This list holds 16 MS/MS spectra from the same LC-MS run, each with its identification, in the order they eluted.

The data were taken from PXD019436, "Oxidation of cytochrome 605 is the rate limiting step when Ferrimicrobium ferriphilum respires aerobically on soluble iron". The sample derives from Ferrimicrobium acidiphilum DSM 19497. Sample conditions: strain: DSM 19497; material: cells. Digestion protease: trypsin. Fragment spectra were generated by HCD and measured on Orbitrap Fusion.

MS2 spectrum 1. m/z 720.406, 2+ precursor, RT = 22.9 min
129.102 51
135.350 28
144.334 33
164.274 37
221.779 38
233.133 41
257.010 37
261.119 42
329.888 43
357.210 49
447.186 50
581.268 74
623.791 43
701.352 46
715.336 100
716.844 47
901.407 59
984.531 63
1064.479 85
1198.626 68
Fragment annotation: 1198.626 -> y11 | 984.531 -> y9 | 129.102 -> y1-H2O | 357.210 -> b3 | 701.352 -> y6
Proposed sequence: LKDVAVLC(cam)HGLSK, fairly high
Order taken from the database: L1-K2, A5-L7, C8-K13

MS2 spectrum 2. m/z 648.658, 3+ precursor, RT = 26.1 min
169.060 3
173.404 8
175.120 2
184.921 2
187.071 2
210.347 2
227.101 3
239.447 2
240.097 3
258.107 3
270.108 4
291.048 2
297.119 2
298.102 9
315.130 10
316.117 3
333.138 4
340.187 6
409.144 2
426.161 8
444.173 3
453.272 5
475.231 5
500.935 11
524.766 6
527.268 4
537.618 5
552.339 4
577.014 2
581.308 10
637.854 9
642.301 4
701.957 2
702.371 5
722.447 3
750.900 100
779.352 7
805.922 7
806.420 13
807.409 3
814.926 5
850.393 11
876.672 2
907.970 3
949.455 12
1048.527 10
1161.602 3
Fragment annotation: 750.900 -> y13++ | 806.420 -> y14-NH3++ | 949.455 -> y8 | 850.393 -> y7 | 581.308 -> y10++ | 1048.527 -> y9 | 315.130 -> GEQ internal | 637.854 -> y11++ | 298.102 -> b3-H2O | 426.161 -> b4-H2O | 805.922 -> y14-H2O++ | 779.352 -> y6 | 340.187 -> PEL internal | 524.766 -> y9++ | 475.231 -> y8++ | 453.272 -> PELI internal | 702.371 -> y12++ | 814.926 -> y14++ | 552.339 -> PELIV internal | 527.268 -> y4 | 642.301 -> y5 | 169.060 -> b2-H2O | 240.097 -> EQ-H2O internal | 258.107 -> EQ internal | 1161.602 -> y10 | 316.117 -> b3 | 907.970 -> y16++ | 227.101 -> PE internal | 444.173 -> b4 | 297.119 -> GEQ-H2O internal | 187.071 -> b2 | 175.120 -> y1
Proposed sequence: EGEQPELIVVAHDQSHR, high
Order taken from the database: Q14-H16

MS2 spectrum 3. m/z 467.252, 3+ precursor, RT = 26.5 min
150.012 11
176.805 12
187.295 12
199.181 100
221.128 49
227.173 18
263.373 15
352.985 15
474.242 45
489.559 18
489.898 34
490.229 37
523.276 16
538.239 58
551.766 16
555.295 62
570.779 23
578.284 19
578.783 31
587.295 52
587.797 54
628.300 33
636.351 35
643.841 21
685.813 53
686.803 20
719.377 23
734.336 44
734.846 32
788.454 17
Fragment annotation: 199.181 -> a2 | 555.295 -> y11-CH4SO++ | 538.239 -> y4 | 587.797 -> y11++ M+1 | 587.295 -> y11++ | 474.242 -> y4-CH4SO | 636.351 -> b7 | 578.783 -> y11-NH3++ | 643.841 -> y12++ | 578.284 -> y11-H2O++ | 227.173 -> b2 | 551.766 -> y10++
Proposed sequence: LIAGGHSLLPM(ox)M(ox)K, fairly high
Order taken from the database: G4-S7, P10-K13

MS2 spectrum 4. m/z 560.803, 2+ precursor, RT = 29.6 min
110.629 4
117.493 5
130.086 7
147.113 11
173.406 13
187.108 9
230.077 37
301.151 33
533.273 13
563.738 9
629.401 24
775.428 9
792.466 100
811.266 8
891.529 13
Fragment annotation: 792.466 -> y6 | 230.077 -> b3 | 629.401 -> y5 | 891.529 -> y7 | 533.273 -> YQQL internal | 147.113 -> y1 | 775.428 -> y6-NH3 | 130.086 -> y1-NH3
Proposed sequence: GGDVYQQLLK, fairly high
Order taken from the database: G1-D3, Q6-L9

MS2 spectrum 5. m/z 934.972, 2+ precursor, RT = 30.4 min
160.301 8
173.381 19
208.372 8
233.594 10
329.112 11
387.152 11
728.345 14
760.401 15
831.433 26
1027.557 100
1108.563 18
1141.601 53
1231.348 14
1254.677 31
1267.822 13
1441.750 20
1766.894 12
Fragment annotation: 1027.557 -> y10 | 1141.601 -> y11 | 1254.677 -> y12 | 831.433 -> y8 | 760.401 -> y7 | 728.345 -> b7 | 387.152 -> AEGE internal
Proposed sequence: EVAEGELNPVAQAGVTER, fairly high
Order taken from the database: E1-E6, P9-V10, Q12-R18

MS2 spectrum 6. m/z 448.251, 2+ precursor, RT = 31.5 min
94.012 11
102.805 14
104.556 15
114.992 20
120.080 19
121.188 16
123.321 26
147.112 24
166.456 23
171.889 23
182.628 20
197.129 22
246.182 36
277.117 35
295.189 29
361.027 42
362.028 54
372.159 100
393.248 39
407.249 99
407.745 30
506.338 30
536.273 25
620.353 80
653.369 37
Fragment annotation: 372.159 -> b3-H2O | 393.248 -> y3 | 653.369 -> y5 | 246.182 -> y2 | 506.338 -> y4 | 147.112 -> y1 | 120.080 -> Imm-F
Proposed sequence: ELM(ox)LFVK, high
Order taken from the database: E1-L2

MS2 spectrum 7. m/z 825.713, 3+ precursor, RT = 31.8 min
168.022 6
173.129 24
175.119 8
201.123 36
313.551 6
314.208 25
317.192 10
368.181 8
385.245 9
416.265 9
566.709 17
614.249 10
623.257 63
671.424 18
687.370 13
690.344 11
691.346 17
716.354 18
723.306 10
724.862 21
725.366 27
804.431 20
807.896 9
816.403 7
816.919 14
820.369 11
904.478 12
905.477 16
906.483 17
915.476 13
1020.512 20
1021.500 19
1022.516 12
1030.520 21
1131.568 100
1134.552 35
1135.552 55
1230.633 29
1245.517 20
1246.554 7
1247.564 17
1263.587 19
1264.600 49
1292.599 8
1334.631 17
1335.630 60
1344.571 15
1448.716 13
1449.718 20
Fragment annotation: 1131.568 -> y11 | 623.257 -> b12++ | 1230.633 -> y12 | 314.208 -> LVT internal | 1030.520 -> y10 | 1245.517 -> b12 | 671.424 -> y7 | 566.709 -> b11++ | 1344.571 -> b13 | 915.476 -> y9 | 614.249 -> b12-H2O++ | 317.192 -> y3 | 723.306 -> b14++ | 416.265 -> y4 | 175.119 -> y1
Proposed sequence: M(ox)HASVSGC(cam)GDNLVTDDEAAIVAAR, fairly high
Order taken from the database: M1-N11, D16-E17, A18-I20

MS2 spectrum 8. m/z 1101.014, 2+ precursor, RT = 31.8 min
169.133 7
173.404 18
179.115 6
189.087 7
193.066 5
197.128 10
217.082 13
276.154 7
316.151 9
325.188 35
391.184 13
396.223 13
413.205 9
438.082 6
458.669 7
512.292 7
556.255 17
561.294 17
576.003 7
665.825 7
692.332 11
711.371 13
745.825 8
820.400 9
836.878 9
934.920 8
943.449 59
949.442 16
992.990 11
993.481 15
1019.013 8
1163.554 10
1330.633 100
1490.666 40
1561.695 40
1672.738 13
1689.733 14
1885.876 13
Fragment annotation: 1330.633 -> y12 | 943.449 -> y17++ | 1561.695 -> y14 | 1490.666 -> y13 | 325.188 -> PVQ internal | 556.255 -> PVQAC(cam) internal | 561.294 -> y5 | 949.442 -> y8 | 1689.733 -> y15 | 711.371 -> b7 | 1672.738 -> y15-NH3 | 1885.876 -> y17 | 391.184 -> y3 | 217.082 -> b2 | 396.223 -> PVQA internal | 692.332 -> y6 | 992.990 -> y18++ | 197.128 -> VP internal | 413.205 -> b4 | 820.400 -> y7 | 316.151 -> b3 | 836.878 -> y15-NH3++ | 934.920 -> y17-NH3++ | 745.825 -> y13++ | 276.154 -> y2 | 169.133 -> VP-CO internal | 189.087 -> a2 | 665.825 -> y12++
Proposed sequence: SEVPVQAC(cam)PANVEQMGLDEK, high
Order taken from the database: S1-E2, P9-V12, G16-L17, E19-K20

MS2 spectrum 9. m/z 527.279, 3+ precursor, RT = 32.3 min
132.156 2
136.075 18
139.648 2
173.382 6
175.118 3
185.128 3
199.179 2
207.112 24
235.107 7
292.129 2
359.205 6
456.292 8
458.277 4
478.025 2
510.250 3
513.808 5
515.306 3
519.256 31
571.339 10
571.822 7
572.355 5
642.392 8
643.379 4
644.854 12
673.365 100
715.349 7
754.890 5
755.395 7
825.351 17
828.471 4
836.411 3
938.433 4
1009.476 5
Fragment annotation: 673.365 -> y12++ | 207.112 -> a2 | 136.075 -> Imm-Y | 644.854 -> y11++ | 456.292 -> y8++ | 755.395 -> y13++ M+1 | 235.107 -> b2 | 513.808 -> y9++ | 754.890 -> y13++ | 515.306 -> y4 | 175.118 -> y1 | 185.128 -> IA internal | 292.129 -> b3
Proposed sequence: AYGFDDIAIVPSRR, high
Order taken from the database: F4-D5, I7-V10, P11-R13

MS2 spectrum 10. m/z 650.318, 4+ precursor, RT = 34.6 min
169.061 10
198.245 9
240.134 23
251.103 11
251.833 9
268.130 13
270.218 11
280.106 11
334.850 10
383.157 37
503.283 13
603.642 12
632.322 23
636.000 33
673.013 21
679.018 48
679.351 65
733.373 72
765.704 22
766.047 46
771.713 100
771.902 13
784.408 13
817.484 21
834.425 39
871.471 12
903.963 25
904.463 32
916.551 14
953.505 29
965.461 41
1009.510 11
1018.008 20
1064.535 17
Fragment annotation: 771.713 -> y20+++ | 733.373 -> y7 | 679.351 -> y18+++ M+1 | 679.018 -> y18+++ | 965.461 -> y9 | 834.425 -> y8 | 383.157 -> b4-H2O | 636.000 -> y17+++ | 904.463 -> y16++ M+1 | 953.505 -> y17++ | 903.963 -> y16++ | 632.322 -> y6 | 1018.008 -> y18++ | 1064.535 -> y10 | 503.283 -> y5 | 268.130 -> b3-H2O | 1009.510 -> y18-NH3++ | 169.061 -> b2-H2O
Proposed sequence: EGVDYEVDEEKKIVMTTEDGIAK, fairly high
Order taken from the database: E1-V3, D4-Y5, D8-I13, D19-K23

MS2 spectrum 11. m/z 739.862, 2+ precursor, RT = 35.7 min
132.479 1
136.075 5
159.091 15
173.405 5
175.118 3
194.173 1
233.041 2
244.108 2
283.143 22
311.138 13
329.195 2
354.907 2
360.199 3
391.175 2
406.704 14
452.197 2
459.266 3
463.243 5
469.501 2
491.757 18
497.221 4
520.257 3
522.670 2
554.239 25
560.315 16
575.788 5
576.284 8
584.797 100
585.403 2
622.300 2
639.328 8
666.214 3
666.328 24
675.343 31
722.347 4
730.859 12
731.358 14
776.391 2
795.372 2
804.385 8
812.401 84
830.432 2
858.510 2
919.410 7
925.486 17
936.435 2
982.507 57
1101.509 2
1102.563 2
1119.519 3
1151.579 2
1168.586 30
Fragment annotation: 584.797 -> y10++ | 812.401 -> y7 | 982.507 -> y9 | 675.343 -> y6 | 1168.586 -> y10 | 554.239 -> b4 | 666.328 -> y11++ | 283.143 -> a2 | 491.757 -> y9++ | 925.486 -> y8 | 560.315 -> y5 | 159.091 -> Imm-W | 406.704 -> y7++ | 731.358 -> prec-H2O++ M+1 | 311.138 -> b2 | 730.859 -> prec-H2O++ | 576.284 -> y10-NH3++ | 804.385 -> b6 | 919.410 -> b7 | 575.788 -> y10-H2O++ | 463.243 -> y8++ | 136.075 -> Imm-Y | 497.221 -> b3 | 175.118 -> y1 | 459.266 -> y4 | 360.199 -> y3 | 1119.519 -> b9 | 520.257 -> YWGI internal | 776.391 -> a6 | 1101.509 -> b9-H2O | 244.108 -> WG internal | 795.372 -> y7-NH3
Proposed sequence: FYWGIHDTVNAR, high
Order taken from the database: N10-A11

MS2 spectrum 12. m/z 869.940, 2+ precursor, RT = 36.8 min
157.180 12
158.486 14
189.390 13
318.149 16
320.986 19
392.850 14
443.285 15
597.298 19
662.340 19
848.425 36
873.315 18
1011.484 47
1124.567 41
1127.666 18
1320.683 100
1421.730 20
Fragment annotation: 1320.683 -> y11 | 1011.484 -> y8 | 1124.567 -> y9 | 848.425 -> y7 | 1421.730 -> y12 | 662.340 -> y6 | 597.298 -> b6-H2O | 318.149 -> b3
Proposed sequence: LGM(ox)TPVIYWGSEELK, fairly high
Order taken from the database: L1-M3, P5-V6, G10-K15

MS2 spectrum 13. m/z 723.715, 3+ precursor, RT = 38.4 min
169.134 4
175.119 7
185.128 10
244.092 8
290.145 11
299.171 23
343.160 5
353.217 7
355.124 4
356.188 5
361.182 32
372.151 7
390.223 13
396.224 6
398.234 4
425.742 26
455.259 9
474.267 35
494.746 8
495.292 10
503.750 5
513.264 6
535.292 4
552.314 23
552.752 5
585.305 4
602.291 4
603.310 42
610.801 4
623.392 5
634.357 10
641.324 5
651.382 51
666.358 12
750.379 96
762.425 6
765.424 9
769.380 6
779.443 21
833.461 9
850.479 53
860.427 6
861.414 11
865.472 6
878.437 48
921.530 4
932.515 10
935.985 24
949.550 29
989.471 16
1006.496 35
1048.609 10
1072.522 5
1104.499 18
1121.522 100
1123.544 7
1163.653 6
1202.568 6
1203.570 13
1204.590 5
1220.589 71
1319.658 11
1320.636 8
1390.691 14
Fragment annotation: 1121.522 -> y9 | 750.379 -> y6 | 1220.589 -> y10 | 850.479 -> b9 | 651.382 -> b7 | 878.437 -> y7 | 603.310 -> y5 | 1006.496 -> y8 | 474.267 -> y4 | 361.182 -> y3 | 949.550 -> b10 | 935.985 -> y17++ | 299.171 -> b3 | 552.314 -> b6 | 779.443 -> b8 | 1104.499 -> y9-NH3 | 989.471 -> y8-NH3 | 1390.691 -> y12 | 1203.570 -> y10-NH3 | 290.145 -> y2 | 1319.658 -> y11 | 861.414 -> y7-NH3 | 634.357 -> b7-NH3 | 1048.609 -> b11 | 932.515 -> b10-NH3 | 185.128 -> b2 | 495.292 -> b5 | 244.092 -> DQ internal | 494.746 -> y8-H2O++ | 353.217 -> PVGV internal | 372.151 -> DQQ internal | 175.119 -> y1 | 860.427 -> y7-H2O | 396.224 -> b4 | 503.750 -> y8++ | 552.752 -> y9-NH3++ | 343.160 -> VDQ internal | 623.392 -> a7 | 610.801 -> y10++ | 535.292 -> b6-NH3 | 602.291 -> y10-NH3++
Proposed sequence: LANPVGVQAVVDQQFEIADR, high
Order taken from the database: L1-A2

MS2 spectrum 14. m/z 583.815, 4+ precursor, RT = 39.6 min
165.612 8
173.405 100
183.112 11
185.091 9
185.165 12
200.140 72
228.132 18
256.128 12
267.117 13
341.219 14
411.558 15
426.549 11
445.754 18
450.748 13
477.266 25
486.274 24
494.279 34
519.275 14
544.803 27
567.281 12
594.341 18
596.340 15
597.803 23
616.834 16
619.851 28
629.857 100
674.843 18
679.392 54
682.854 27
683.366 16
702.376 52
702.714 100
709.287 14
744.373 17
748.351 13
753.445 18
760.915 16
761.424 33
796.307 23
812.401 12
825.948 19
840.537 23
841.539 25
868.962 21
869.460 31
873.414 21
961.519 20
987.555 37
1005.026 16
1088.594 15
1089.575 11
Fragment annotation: 629.857 -> y12++ | 702.714 -> y20+++ M+1 | 200.140 -> a2 | 679.392 -> y13++ | 702.376 -> y20+++ | 987.555 -> y9 | 494.279 -> y9++ | 869.460 -> y16++ M+1 | 544.803 -> y10++ | 868.962 -> y16++ | 228.132 -> b2 | 594.341 -> y11++ | 753.445 -> y7 | 445.754 -> y8++ | 683.366 -> b7 | 760.915 -> y14++ | 596.340 -> b6 | 1088.594 -> y10 | 256.128 -> PSA internal | 812.401 -> b8 | 185.091 -> PS internal
Proposed sequence: NLPSALSEYVAVTPHGVTIHRA, high
Order taken from the database: N1-L2, P3-L6, G16-A22

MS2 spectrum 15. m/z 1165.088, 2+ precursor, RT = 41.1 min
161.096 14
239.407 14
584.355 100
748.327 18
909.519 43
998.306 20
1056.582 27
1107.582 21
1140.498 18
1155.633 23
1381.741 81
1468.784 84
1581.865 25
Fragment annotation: 584.355 -> y5 | 1468.784 -> y13 | 1381.741 -> y12 | 909.519 -> y8 | 1056.582 -> y9 | 1581.865 -> y14 | 1155.633 -> y10 | 748.327 -> b6
Proposed sequence: FVDEQEISPEVFPIDPALQR, fairly high
Order taken from the database: F1-E6, P9-E10, P13-D15, P16-R20

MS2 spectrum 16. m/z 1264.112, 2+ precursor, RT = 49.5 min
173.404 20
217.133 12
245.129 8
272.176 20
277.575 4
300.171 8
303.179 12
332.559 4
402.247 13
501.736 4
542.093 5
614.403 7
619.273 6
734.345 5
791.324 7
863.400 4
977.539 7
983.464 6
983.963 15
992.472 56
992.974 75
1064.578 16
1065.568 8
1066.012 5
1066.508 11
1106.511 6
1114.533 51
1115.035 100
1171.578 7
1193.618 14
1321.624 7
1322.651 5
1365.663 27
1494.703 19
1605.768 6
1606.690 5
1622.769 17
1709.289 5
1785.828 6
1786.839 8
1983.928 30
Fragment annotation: 1115.035 -> y20++ M+1 | 992.974 -> y18++ M+1 | 992.472 -> y18++ | 1114.533 -> y20++ | 1983.928 -> y18 | 1365.663 -> y13 | 272.176 -> a2 | 1494.703 -> y14 | 1622.769 -> y15 | 1064.578 -> y10 | 983.963 -> y18-NH3++ | 1193.618 -> y11 | 402.247 -> y4 | 217.133 -> PF-CO internal | 303.179 -> y3 | 1066.508 -> y19++ M+1 | 245.129 -> PF internal | 1786.839 -> y16 M+1 | 300.171 -> b2 | 614.403 -> y6 | 977.539 -> y9 | 983.464 -> y18-H2O++ | 1785.828 -> y16 | 619.273 -> PTYQE internal | 1066.012 -> y19++
Proposed sequence: WIPFPTYQEGDESSFELVVAGR, high
Order taken from the database: W1-I2, P5-T6, G10-D11, S14-E16, L17-V18, A20-R22